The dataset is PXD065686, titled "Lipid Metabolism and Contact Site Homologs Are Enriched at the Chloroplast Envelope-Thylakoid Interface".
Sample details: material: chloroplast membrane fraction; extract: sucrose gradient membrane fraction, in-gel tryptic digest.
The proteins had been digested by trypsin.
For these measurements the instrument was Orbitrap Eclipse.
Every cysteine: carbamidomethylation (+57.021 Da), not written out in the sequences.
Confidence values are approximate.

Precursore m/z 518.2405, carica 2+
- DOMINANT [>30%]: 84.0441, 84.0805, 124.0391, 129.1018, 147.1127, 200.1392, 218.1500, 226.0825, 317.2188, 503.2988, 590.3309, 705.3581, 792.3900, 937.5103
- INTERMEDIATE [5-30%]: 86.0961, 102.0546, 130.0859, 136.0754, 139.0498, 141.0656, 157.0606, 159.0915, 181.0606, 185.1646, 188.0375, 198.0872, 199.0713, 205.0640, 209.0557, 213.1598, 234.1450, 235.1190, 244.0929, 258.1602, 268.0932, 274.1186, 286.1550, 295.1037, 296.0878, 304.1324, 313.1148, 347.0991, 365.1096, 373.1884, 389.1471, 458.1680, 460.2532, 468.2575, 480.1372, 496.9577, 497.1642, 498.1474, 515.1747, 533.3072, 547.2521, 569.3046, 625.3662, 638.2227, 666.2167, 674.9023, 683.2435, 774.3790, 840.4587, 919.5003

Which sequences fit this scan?
ENSN(deam)SWVAK (prob. 99%)

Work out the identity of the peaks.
{"84.0441": "imm. E-H2O", "84.0805": "imm. K-NH3", "102.0546": "a1", "129.1018": "y1-H2O", "130.0859": "y1-NH3", "147.1127": "y1", "159.0915": "imm. W", "200.1392": "y2-H2O", "218.1500": "y2", "226.0825": "b2-H2O", "244.0929": "b2", "258.1602": "WV-CO internal", "274.1186": "SW internal", "286.1550": "WV internal", "313.1148": "b3-H2O", "317.2188": "y3", "373.1884": "SWV internal", "389.1471": "N(deam)SW internal", "503.2988": "y4", "515.1747": "b5-H2O", "590.3309": "y5", "705.3581": "y6", "774.3790": "y7-H2O", "792.3900": "y7"}

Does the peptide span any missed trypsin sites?
No missed sites.

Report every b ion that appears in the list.
b2.

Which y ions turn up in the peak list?
y1, y2, y3, y4, y5, y6 and y7.